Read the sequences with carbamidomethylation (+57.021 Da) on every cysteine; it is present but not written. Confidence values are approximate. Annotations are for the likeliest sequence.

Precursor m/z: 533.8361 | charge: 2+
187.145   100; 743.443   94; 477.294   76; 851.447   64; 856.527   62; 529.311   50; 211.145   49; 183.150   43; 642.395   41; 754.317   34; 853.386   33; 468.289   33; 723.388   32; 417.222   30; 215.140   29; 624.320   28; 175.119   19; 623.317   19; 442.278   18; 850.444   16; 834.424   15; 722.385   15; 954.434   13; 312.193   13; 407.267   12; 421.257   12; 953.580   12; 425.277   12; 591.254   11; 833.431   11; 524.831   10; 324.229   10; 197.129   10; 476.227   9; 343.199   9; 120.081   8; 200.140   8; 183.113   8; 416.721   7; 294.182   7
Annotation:
y1 +R: 175.12
y4 +PVA: 442.28
y5 +S: 529.31
y6 +I: 642.40
y7 +T: 743.44
y8 +L: 856.53
y9 +P: 953.58
y9++: 477.29
b2 +LP: 211.15
b3 +L: 324.23
b4 +T: 425.28
y9-H2O++: 468.29
b4-H2O: 407.27
a2: 183.15
parent-H2O++: 524.83
internal LT-CO: 187.15
internal PV: 197.13
internal LT: 215.14
internal PLT-H2O: 294.18
internal PLT: 312.19
Suggested sequence: LPLTISPVAR, 99%
PTMs: none
Calculated mass: 1065.6546 Da
Precursor mass error: +2.8 ppm
Matched intensity: 65%
Bond coverage: 7 of 9

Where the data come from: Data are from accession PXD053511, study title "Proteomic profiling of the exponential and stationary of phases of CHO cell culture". The sample comes from Cricetulus griseus. The protease used was trypsin. Instrument and fragmentation method: Orbitrap Eclipse, HCD.